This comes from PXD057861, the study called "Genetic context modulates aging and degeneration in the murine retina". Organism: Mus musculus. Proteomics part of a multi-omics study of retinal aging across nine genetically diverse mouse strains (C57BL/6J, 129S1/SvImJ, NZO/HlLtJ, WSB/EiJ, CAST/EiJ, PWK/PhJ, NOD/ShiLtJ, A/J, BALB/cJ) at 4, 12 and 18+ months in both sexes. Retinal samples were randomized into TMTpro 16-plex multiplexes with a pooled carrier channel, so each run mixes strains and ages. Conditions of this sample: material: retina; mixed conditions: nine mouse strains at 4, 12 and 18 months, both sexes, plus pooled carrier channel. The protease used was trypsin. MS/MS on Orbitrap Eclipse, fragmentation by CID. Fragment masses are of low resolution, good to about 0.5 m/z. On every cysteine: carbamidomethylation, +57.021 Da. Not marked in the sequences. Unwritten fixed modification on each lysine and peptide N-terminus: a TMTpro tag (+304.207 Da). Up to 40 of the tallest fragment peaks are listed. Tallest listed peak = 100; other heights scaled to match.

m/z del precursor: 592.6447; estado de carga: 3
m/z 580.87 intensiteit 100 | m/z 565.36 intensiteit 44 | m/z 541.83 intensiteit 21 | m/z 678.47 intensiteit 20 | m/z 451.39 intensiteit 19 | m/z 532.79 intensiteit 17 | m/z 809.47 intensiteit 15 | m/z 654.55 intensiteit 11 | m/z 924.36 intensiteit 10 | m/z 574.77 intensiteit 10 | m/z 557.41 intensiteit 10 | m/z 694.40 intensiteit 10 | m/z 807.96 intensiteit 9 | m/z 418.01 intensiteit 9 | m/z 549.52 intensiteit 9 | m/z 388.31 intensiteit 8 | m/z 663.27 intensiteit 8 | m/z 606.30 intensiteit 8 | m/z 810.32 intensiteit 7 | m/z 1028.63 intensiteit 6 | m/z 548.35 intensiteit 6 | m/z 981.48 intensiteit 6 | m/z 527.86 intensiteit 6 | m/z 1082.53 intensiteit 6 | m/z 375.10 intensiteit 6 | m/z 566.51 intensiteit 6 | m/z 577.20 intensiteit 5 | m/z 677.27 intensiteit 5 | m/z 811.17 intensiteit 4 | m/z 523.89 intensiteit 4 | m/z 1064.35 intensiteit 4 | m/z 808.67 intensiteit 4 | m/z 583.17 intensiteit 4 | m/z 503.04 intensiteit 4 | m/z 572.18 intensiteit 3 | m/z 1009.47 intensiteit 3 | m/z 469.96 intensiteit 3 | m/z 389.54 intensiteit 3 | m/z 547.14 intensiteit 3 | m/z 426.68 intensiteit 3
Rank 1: MIEMDGTENK (very high, 99%)
PTMs: only the fixed ones
Theoretical neutral mass: 1774.9091 Da
Precursor mass error: +1.8 ppm
Bonds covered: 7 of 9
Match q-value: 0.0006
Residues whose order the peaks leave open: M1-E3
Peaks accounted for:
m/z 580.87 intensiteit 100 <unknown> | m/z 565.36 intensiteit 44 <y2> | m/z 541.83 intensiteit 21 <b7^2> | m/z 678.47 intensiteit 20 <b3> | m/z 451.39 intensiteit 19 <y1> | m/z 532.79 intensiteit 17 <b7-H2O^2> | m/z 809.47 intensiteit 15 <b4> | m/z 654.55 intensiteit 11 <b9-H2O^2> | m/z 924.36 intensiteit 10 <b5> | m/z 574.77 intensiteit 10 <unknown> | m/z 557.41 intensiteit 10 <unknown> | m/z 694.40 intensiteit 10 <y3> | m/z 807.96 intensiteit 9 <unknown> | m/z 418.01 intensiteit 9 <unknown> | m/z 549.52 intensiteit 9 <b2 or y7^2> | m/z 388.31 intensiteit 8 <unknown> | m/z 663.27 intensiteit 8 <b9^2> | m/z 606.30 intensiteit 8 <b8^2> | m/z 810.32 intensiteit 7 <b4 13C> | m/z 1028.63 intensiteit 6 <unknown> | m/z 548.35 intensiteit 6 <y2-NH3> | m/z 981.48 intensiteit 6 <b6> | m/z 527.86 intensiteit 6 <unknown> | m/z 1082.53 intensiteit 6 <b7> | m/z 375.10 intensiteit 6 <unknown> | m/z 566.51 intensiteit 6 <y2 13C> | m/z 577.20 intensiteit 5 <unknown> | m/z 677.27 intensiteit 5 <unknown> | m/z 811.17 intensiteit 4 <unknown> | m/z 523.89 intensiteit 4 <unknown> | m/z 1064.35 intensiteit 4 <unknown> | m/z 808.67 intensiteit 4 <unknown> | m/z 583.17 intensiteit 4 <unknown> | m/z 503.04 intensiteit 4 <unknown> | m/z 572.18 intensiteit 3 <unknown> | m/z 1009.47 intensiteit 3 <unknown> | m/z 469.96 intensiteit 3 <unknown> | m/z 389.54 intensiteit 3 <unknown> | m/z 547.14 intensiteit 3 <unknown> | m/z 426.68 intensiteit 3 <y5^2>